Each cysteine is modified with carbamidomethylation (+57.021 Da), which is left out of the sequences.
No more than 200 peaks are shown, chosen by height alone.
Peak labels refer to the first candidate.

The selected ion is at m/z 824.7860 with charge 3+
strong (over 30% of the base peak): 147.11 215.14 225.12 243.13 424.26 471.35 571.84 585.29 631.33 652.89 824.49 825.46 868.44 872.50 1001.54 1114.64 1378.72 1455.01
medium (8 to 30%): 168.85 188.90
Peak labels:
147.11  y1
872.50  y7
1001.54  y8
1114.64  y9
1378.72  y11
243.13  b2
585.29  b5
868.44  b8
225.12  b2-H2O
215.14  a2
Leading candidate: ELNIDPSVILTYLEELEQLLK (prob. 0.90)
Modifications: none; Chemical formula: C113H186N24O37; Calculated monoisotopic mass: 2471.3411 Da; Mass error: -2.0 ppm; Intensity explained: 57%; Cleavages seen: 8 of 20; Source protein: Aspartokinase 1, chloroplastic (AK1, Q9LYU8); Residues: 166-186; Organism: Arabidopsis thaliana; Observed mass: 2471.336 Da

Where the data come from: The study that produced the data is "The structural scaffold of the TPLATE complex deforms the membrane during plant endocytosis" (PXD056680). In terms of species, the sample is from Arabidopsis thaliana. Enzyme used for proteolysis: trypsin.